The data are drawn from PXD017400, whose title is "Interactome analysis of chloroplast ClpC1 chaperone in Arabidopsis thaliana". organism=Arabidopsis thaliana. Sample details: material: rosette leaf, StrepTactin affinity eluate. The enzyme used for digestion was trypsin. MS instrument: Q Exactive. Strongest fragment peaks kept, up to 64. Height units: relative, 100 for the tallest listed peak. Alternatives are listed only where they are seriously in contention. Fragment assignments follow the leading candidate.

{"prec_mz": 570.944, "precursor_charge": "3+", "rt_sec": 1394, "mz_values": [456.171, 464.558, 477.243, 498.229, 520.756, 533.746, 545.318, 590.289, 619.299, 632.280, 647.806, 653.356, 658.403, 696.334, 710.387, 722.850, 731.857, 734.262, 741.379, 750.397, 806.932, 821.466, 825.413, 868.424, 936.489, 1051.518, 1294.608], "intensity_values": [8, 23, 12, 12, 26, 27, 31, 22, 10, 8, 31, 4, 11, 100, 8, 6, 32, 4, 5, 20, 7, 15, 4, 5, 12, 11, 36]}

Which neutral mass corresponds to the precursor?
1709.810 Da, which is the difference m/z − 1.00728 multiplied by 3.

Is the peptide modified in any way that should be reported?
None to report.

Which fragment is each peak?
545.318 y5; 658.403 y6 +L; 821.466 y7 +Y; 936.489 y8 +D; 1051.518 y9 +D; 619.299 y11²⁺ +GE; 1294.608 y12 +G; 647.806 y12²⁺; 696.334 y13²⁺ +P; 464.558 y13³⁺; 731.857 y14²⁺ +A; 722.850 y14-H2O²⁺; 456.171 internal-PGGED

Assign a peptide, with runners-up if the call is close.
TFAPGGEDDYLGGQRK (0.99)